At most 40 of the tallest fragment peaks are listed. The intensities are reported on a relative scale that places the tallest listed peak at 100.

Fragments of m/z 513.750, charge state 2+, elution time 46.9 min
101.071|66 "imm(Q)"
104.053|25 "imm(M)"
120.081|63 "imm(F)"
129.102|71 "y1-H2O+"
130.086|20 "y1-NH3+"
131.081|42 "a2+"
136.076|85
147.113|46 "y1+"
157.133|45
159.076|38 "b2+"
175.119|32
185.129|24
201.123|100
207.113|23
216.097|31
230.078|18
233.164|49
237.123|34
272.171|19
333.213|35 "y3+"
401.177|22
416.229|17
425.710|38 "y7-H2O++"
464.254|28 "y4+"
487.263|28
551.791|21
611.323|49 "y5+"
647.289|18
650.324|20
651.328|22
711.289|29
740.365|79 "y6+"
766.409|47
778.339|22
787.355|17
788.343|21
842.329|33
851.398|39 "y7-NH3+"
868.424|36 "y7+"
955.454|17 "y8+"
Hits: {"ASQEFMSVK": "high"}
PTMs: none | Backbone bonds with an ion: 7 of 8 | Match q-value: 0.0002 | Species: Bacteroides intestinalis | Observed mass: 1025.485 Da

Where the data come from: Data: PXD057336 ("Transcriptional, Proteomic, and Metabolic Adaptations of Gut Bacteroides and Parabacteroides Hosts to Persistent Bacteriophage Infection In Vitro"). Peptides were produced with trypsin as the protease. Mass spectrometer: Orbitrap Exploris 480. Fragmentation method: HCD.